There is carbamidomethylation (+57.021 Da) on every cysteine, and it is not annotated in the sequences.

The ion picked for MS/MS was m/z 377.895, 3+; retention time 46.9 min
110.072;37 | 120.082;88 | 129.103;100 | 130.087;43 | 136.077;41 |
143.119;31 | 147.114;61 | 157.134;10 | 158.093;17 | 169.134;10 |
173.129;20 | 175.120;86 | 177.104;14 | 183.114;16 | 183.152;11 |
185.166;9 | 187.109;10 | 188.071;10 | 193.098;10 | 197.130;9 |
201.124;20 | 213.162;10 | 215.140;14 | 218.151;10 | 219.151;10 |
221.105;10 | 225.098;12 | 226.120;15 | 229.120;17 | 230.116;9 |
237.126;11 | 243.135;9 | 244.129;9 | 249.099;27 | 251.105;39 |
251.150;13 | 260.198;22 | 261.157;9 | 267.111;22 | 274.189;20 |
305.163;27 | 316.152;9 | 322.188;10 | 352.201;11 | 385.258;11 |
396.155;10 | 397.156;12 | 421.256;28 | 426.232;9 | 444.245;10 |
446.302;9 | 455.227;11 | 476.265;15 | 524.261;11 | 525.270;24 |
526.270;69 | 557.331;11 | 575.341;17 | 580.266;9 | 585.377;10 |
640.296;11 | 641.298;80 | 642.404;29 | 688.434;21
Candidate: ISDKIESVLK
Assignment confidence: firm, 99%
Mods: none | Theoretical neutral mass: 1130.6547 Da | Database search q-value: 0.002 | Neutral mass: 1130.663 Da
Interpreted peaks: 129.103 is y(1)-H2O | 147.114 is y(1) | 130.087 is y(1)-NH3 | 260.198 is y(2) | 688.434 is y(6) | 173.129 is a(2) | 201.124 is b(2) | 575.341 is y(5) | 183.114 is b(2)-H2O | 215.140 is y(4)-NH3 2+ | 557.331 is b(5) | 444.245 is b(4) | 316.152 is b(3) | 446.302 is y(4) | 426.232 is b(4)-H2O

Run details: Protease: trypsin. The instrument was Orbitrap Fusion Lumos, and the fragmentation method was HCD.